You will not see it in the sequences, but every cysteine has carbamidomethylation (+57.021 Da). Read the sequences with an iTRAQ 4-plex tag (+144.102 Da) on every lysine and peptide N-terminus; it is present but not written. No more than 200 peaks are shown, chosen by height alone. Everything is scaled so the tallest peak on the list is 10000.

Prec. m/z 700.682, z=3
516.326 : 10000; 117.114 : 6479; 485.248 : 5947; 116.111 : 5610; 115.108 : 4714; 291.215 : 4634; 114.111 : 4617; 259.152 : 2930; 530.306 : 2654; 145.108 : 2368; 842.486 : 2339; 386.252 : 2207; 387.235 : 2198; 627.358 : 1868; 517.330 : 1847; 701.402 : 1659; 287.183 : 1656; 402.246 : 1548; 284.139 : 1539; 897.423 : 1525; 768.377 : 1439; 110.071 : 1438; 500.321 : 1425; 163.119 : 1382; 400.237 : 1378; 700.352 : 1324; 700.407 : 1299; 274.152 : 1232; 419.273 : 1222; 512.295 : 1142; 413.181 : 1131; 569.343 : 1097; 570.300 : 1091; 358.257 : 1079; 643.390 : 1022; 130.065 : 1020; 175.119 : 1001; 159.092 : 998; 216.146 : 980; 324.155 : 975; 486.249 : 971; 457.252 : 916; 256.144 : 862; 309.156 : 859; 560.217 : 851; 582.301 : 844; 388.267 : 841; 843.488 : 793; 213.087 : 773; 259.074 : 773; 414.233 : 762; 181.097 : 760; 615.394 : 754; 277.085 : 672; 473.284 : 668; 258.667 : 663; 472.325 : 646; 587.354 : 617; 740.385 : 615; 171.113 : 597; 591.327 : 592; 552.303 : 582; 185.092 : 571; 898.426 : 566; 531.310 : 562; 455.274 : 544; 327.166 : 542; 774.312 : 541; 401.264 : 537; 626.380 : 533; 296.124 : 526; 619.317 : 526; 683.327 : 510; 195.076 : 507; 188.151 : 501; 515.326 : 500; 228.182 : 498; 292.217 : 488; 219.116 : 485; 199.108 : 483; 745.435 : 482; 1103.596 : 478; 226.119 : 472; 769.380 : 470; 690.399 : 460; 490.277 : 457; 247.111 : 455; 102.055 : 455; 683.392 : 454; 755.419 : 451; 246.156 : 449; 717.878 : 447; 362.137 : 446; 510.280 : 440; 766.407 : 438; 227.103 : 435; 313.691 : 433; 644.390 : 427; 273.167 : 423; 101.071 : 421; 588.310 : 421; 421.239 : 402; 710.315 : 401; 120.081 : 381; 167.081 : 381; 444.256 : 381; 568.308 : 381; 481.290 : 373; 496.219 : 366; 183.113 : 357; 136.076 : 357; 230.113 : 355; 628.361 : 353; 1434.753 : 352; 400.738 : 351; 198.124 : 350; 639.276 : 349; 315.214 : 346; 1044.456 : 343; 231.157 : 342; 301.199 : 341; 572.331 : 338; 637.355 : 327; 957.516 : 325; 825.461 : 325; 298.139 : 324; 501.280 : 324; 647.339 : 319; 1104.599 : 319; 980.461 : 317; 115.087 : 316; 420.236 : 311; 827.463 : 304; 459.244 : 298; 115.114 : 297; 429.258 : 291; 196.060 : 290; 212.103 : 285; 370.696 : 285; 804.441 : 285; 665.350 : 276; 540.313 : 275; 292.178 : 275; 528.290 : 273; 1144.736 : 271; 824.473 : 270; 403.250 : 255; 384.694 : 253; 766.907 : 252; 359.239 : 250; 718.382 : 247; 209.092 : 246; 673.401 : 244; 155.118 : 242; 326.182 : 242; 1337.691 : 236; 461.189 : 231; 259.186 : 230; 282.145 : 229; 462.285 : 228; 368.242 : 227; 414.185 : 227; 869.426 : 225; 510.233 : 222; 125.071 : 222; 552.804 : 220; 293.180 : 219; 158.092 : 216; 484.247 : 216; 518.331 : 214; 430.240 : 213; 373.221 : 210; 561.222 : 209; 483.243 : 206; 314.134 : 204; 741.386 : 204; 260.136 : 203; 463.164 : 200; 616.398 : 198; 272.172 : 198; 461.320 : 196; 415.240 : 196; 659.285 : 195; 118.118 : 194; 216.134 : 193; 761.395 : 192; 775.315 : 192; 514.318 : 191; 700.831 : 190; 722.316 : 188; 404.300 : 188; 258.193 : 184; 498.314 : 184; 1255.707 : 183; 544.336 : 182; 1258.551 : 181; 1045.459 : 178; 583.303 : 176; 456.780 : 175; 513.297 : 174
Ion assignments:
- y1 +K, 291.215
- y2 +Q, 419.273
- y3 +P, 516.326
- y3²⁺, 258.667
- y5 +TQ, 745.435
- y5²⁺, 373.221
- y6 +P, 842.486
- y7 +D, 957.516
- b1 +N, 259.152
- b3 +PE, 485.248
- b4 +P, 582.301
- b5 +W, 768.377
- b6 +E, 897.423
- b7 +M[Oxidation], 1044.456
- b9 +VD, 1258.551
- y2-H2O, 401.264
- y2-NH3, 402.246
- y3-H2O, 498.314
- y4-NH3, 627.358
- y6-H2O, 824.473
- y6-NH3, 825.461
- b7-CH4SO, 980.461
- a1, 231.157
- a3, 457.252
- a5, 740.385
- a6, 869.426
- int(DPT-H2O), 296.124
- int(PTQ-H2O), 309.156
- int(DPT), 314.134
- int(PEP), 324.155
- int(PTQ), 327.166
- int(M[Oxidation]VD), 362.137
- int(EPW), 413.181
- int(WEM[Oxidation]), 463.164
- int(PEPW), 510.233
- int(PWEM[Oxidation]), 560.217
- int(PEPWE), 639.276
- int(PWEM[Oxidation]V), 659.285
- int(PWEM[Oxidation]VD), 774.312
- immonium Q, 101.071
- immonium E, 102.055
- immonium W, 159.092
- cleaved tag, 145.108
- reporter ion, 114.111
- reporter ion, 115.108
- reporter ion, 115.114
- reporter ion, 116.111
- reporter ion, 117.114
- reporter ion iso1, 118.118
- y1 iso1, 292.217
- y2-NH3 iso1, 403.250
- int(EPW) iso1, 414.185
- b3 iso1, 486.249
- y3 iso1, 517.330
- y3 iso2, 518.331
- int(PWEM[Oxidation]) iso1, 561.222
- b4 iso1, 583.303
- y4-NH3 iso1, 628.361
- a5 iso1, 741.386
- b5 iso1, 769.380
- int(PWEM[Oxidation]VD) iso1, 775.315
- y6 iso1, 843.488
- b6 iso1, 898.426
- b7 iso1, 1045.459
Interpretation: NPEPWEM[Oxidation]VDPTQPQK [0.99]
Monoisotopic mass: 2099.0237 Da; Share of listed intensity explained: 53%; Cleavages seen: 12 of 14; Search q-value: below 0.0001; Observed mass: 2099.024 Da

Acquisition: Species: Mus musculus. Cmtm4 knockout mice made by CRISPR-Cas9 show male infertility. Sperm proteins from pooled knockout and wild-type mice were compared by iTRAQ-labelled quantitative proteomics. The sample: material: sperm; itraq mix: Cmtm4 knockout and wild type. Proteins were proteolysed with trypsin. The data come from Q Exactive.